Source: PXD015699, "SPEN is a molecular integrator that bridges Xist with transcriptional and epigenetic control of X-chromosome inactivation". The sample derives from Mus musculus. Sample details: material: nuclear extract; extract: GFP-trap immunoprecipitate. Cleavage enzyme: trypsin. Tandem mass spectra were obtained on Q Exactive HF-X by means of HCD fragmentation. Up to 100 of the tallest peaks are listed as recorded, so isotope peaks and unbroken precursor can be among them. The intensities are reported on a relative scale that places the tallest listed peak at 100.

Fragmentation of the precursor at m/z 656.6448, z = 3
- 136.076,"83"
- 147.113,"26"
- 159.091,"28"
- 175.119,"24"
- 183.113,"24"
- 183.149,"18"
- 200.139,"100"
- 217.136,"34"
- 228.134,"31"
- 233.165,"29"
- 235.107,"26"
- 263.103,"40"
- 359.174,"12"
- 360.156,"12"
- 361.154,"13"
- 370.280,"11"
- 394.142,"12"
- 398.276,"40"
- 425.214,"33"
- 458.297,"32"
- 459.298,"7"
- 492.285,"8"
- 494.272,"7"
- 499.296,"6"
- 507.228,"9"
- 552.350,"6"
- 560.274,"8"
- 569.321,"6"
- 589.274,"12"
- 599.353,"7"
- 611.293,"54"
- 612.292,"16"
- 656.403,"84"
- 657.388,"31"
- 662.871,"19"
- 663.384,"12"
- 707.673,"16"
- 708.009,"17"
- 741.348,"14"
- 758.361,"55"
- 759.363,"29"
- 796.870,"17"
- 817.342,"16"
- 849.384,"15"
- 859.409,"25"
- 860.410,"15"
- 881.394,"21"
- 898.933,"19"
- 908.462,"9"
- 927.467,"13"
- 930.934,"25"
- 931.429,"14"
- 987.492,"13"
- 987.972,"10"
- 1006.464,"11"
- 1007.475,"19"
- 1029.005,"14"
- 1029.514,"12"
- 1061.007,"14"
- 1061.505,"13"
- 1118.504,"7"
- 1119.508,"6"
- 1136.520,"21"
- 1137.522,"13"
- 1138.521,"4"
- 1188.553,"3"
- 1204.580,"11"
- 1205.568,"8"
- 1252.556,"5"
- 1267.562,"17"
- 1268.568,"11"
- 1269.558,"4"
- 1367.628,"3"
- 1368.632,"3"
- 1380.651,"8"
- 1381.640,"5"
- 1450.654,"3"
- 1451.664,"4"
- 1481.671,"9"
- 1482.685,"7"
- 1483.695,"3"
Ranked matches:
1. NLMQTLMEDYETHKSK (99%)
Molecular formula: C83H134N22O29S2
From protein: PALM2-AKAP2 fusion protein (Pakap, O54931)
Position in protein: 1020-1035
Order not fixed by the main ion series: N1-L2, D9-T12, H13-S15
Fragment assignments: 147.113 is y1 +K | 499.296 is y4 +HKS | 1007.475 is y8 | 1136.520 is y9 +E | 1267.562 is y10 +M | 1380.651 is y11 +L | 741.348 is y12^2 +T | 228.134 is b2 +NL | 359.174 is b3 +M | 1118.504 is y9-H2O | 796.870 is y13-NH3^2 | 200.139 is a2 | 361.154 is MQT internal | 136.076 is immonium Y | 1119.508 is y9-H2O M+1 | 1137.522 is y9 M+1 | 1138.521 is y9 M+2 | 1268.568 is y10 M+1
Apparently also in the isolation window: KAVVPGPAEHPLQYNYTFWYSR [z=4] - 175.119 is y1 | 398.276 is b4 | 425.214 is y3 | 552.350 is b6 | 611.293 is y4 | 758.361 is y5 | 859.409 is y6